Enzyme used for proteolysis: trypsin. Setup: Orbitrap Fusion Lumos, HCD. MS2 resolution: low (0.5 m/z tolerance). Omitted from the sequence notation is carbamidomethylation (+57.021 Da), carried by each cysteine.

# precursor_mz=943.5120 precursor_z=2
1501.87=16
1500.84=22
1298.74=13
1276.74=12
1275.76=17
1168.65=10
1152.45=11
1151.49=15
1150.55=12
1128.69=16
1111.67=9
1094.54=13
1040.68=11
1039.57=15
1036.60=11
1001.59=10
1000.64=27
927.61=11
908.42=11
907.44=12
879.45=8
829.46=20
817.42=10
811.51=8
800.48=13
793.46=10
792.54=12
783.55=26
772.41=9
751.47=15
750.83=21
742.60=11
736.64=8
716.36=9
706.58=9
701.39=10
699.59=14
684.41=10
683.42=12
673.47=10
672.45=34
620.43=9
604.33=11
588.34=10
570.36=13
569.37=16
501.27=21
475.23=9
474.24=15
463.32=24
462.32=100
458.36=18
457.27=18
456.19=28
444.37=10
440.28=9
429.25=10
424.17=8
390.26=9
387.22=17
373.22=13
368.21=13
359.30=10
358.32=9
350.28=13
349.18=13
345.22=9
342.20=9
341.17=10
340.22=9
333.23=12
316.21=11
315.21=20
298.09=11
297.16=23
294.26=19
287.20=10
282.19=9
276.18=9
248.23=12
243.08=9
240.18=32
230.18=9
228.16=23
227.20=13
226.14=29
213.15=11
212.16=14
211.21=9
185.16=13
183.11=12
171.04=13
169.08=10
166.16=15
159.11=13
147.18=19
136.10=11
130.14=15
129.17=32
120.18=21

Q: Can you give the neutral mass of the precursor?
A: It is 1885.009 Da, since (m/z − 1.00728) × 2 gives that value.

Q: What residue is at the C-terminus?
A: K, that is, lysine.

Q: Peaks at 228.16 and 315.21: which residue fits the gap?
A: Observed 87.05, residue mass 87.03, matched to serine (S).

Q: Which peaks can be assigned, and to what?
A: y1 = 147.18, y2 = 294.26, y4 = 462.32, y6 = 672.45, y7 = 800.48, y9 = 1000.64, y10 = 1128.69, y11 = 1275.76, y13 = 1500.84, b2 = 228.16, b3 = 315.21, y1-H2O = 129.17, y2-H2O = 276.18, y10-NH3 = 1111.67, b2-NH3 = 211.21, b3-H2O = 297.16, b4-H2O = 368.21, a3 = 287.20, a4 = 358.32, immonium F = 120.18, y4 isotope = 463.32, y6 isotope = 673.47, y9 isotope = 1001.59, y11 isotope = 1276.74, y13 isotope = 1501.87

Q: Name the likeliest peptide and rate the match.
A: INSAPQFQSIQPIPAFK
Probability: 99%

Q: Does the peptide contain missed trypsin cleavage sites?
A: It has none.